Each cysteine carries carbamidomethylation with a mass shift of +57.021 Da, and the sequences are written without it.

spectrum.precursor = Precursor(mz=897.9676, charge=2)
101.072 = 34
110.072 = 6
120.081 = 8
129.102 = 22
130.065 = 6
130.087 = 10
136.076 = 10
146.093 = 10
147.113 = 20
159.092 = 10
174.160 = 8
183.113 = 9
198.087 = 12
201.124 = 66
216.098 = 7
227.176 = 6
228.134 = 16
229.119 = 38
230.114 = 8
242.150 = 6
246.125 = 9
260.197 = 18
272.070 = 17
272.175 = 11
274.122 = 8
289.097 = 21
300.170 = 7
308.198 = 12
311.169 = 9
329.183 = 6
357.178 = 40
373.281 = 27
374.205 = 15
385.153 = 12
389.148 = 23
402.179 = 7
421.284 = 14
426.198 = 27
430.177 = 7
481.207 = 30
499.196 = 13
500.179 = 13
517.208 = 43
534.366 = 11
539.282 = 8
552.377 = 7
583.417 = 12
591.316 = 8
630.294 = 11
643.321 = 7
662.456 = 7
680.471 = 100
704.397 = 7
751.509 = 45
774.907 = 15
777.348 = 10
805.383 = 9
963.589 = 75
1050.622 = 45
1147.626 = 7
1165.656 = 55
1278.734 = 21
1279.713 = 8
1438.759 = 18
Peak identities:
147.113	y(1)
260.197	y(2)
373.281	y(3)
583.417	y(5)
680.471	y(6)
751.509	y(7)
963.589	y(9)
1050.622	y(10)
1165.656	y(11)
1278.734	y(12)
1438.759	y(13)
229.119	b(2)
357.178	b(3)
517.208	b(4)
630.294	b(5)
129.102	y(1)-H2O
130.087	y(1)-NH3
774.907	y(14)-H2O++
499.196	b(4)-H2O
500.179	b(4)-NH3
201.124	a(2)
329.183	a(3)
227.176	int(IL)
242.150	int(IQ)
274.122	int(CL)
289.097	int(QC)
308.198	int(PPI)
389.148	int(CLD)
402.179	int(IQC)
421.284	int(PPIL)
534.366	int(PPILL)
591.316	int(PDAPPI)
101.072	immonium Q
Best match: DIQCLDSPDAPPILLK - 99%
PTMs: only the fixed ones
Molecular formula: C79H131N19O26S
Intensity explained: 72%
Precursor neutral mass: 1793.921 Da

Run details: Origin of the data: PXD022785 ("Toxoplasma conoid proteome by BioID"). Material from Toxoplasma gondii RH was analysed. The study sought to identify conoid-associated proteins in Toxoplasma gondii tachyzoites by proximity biotinylation (BioID). Three apical bait proteins (SAS6L, RNG2, MORN3) were fused to the biotin ligase BirA*, and streptavidin-enriched proteins were compared with those from the untagged parental line by label-free spectral counting. Experimental condition: strain: RH Δku80 TATi; material: tachyzoites; treatment: biotin; dose: 150 µM; time: 24 h; medium: ED1 medium in human foreskin fibroblasts; extract: streptavidin pulldown. Proteolytic enzyme: trypsin. Data acquired on Q Exactive.